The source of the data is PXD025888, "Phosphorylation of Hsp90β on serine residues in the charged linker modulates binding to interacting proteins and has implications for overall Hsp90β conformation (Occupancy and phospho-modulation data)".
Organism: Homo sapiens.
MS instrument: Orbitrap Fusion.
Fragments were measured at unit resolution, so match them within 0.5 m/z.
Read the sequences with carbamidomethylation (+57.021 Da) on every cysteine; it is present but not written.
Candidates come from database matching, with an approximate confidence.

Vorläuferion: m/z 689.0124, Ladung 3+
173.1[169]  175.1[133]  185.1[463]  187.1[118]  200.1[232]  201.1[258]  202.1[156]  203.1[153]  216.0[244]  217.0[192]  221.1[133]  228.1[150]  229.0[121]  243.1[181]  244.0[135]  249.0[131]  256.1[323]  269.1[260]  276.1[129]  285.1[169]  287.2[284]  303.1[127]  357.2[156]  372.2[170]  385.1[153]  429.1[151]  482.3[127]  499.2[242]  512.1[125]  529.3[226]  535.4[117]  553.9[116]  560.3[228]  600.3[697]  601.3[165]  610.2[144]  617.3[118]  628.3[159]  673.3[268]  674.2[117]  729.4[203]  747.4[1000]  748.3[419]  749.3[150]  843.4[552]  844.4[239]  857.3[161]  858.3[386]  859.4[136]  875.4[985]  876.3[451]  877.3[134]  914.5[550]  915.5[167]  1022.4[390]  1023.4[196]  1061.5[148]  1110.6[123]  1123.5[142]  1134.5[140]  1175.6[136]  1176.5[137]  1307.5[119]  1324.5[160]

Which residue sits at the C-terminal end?
Arginine (R).

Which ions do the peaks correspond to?
y(1) +R[Label:13C(6)15N(4)] at 185.1, y(2) +A at 256.1, y(3) +E at 385.1, y(4) +N at 499.2, y(5) +T at 600.3, y(6) +F at 747.4, y(7) +Q at 875.4, y(8) +F at 1022.4, y(9) +T at 1123.5, y(11) +SN at 1324.5, b(2) +AT at 173.1, b(3) +N at 287.2, b(5) +IE at 529.3, b(6) +V at 628.3, y(7)-NH3 at 858.3, b(3)-H2O at 269.1, a(4) at 372.2, b(6)-H2O or y(10)-H2O 2+ at 610.2, y(5) iso1 at 601.3, y(6) iso1 at 748.3, y(7)-NH3 iso1 at 859.4, y(7) iso1 at 876.3, y(8) iso1 at 1023.4

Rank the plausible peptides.
1. ATNIEVLSNTFQFTNEAR[Label:13C(6)15N(4)]	near certain, 99%

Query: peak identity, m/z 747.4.
The ion y(6) accounts for m/z 747.4: the last 6 residues (FTNEAR), charge 1+.

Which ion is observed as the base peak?
m/z 747.4 is identified as y(6), representing the last 6 residues (FTNEAR), charge 1+.